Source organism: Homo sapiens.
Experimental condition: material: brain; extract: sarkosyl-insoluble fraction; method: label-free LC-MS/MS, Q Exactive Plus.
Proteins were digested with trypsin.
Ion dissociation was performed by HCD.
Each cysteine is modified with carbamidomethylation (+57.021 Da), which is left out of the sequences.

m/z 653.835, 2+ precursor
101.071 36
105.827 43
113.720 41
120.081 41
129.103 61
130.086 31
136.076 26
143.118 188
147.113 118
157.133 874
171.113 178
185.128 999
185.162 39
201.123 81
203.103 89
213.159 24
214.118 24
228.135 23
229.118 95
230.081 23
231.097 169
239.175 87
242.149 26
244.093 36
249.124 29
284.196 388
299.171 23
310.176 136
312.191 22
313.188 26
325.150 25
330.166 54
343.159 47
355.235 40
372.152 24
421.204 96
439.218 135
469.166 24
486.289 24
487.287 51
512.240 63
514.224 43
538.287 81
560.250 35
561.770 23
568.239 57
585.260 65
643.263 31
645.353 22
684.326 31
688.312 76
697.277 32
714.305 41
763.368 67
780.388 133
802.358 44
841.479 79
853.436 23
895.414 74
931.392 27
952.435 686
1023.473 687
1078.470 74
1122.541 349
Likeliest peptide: AIVAGDQNVEYK
Confidence: 99%
Mods: none | Elemental formula: C57H91N15O20 | Calculated monoisotopic mass: 1305.6565 Da | Protein's organism: Homo sapiens | Precursor neutral mass: 1305.655 Da
Assignments:
ion	m/z
imm. Q	101.071
y1-H2O	129.103
y1-NH3	130.086
imm. Y	136.076
int VA-CO	143.118
y1	147.113
a2	157.133
int VA	171.113
b2	185.128
int IV-CO	185.162
int VE-CO	201.123
int IV	213.159
int NV	214.118
int VAG	228.135
int VE	229.118
int DQ	244.093
b3	284.196
y2	310.176
int NVE-H2O	325.150
int NVE	343.159
b4	355.235
int AGDQ	372.152
y3-H2O	421.204
y3	439.218
y9^2	512.240
y4	538.287
y10^2	561.770
y6-NH3	763.368
y6	780.388
y7	895.414
y8	952.435
y9	1023.473
y10	1122.541
Probable second peptide in the scan: TEVVMNSQQTPVGTPKDK, 3+, precursor 653.67. Ions: b2 231.097, b3 330.166, y4 487.287, y6 645.353, y8 841.479